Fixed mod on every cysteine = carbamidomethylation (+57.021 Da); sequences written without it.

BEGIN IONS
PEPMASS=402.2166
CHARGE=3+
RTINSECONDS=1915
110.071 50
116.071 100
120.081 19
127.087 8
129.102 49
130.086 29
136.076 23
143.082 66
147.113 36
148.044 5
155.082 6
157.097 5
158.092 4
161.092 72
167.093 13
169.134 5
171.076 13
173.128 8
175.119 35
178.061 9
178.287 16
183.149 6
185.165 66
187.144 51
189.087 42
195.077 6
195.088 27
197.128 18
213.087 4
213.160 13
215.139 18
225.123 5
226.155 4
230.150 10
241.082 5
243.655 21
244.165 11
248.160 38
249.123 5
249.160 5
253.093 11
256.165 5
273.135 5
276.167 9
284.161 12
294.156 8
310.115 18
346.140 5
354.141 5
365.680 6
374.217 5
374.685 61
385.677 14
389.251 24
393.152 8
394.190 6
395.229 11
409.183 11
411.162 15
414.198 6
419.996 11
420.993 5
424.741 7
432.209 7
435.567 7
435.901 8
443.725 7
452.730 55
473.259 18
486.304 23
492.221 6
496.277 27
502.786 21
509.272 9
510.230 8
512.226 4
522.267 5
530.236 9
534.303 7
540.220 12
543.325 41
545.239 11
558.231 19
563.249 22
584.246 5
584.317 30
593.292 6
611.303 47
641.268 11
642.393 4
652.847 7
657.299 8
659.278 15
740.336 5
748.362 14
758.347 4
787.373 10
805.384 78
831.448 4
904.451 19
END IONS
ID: KSESMVGPLTR [90%]
Elemental formula: C50H89N15O17S | Mass error: -0.2 ppm | Matched intensity: 12% | Bond coverage: 7 of 10 | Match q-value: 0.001 | Source protein: Uncharacterized HTH-type transcriptional regulator YciT (yciT, P76034) | Taxon: Escherichia coli | Neutral mass: 1203.628 Da | Order taken from the database: K1-S4
Peak assignments: 158.09 is y(1)-NH3 | 175.12 is y(1) | 243.66 is y(4)^2 | 276.17 is y(2) | 389.25 is y(3) | 414.20 is b(4)-H2O | 432.21 is b(4) | 486.30 is y(4) | 543.33 is y(5) | 545.24 is b(5)-H2O | 563.25 is b(5) | 642.39 is y(6)

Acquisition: The analysed material came from Escherichia coli. Cleavage enzyme: trypsin. Spectra were acquired on Orbitrap Fusion Lumos.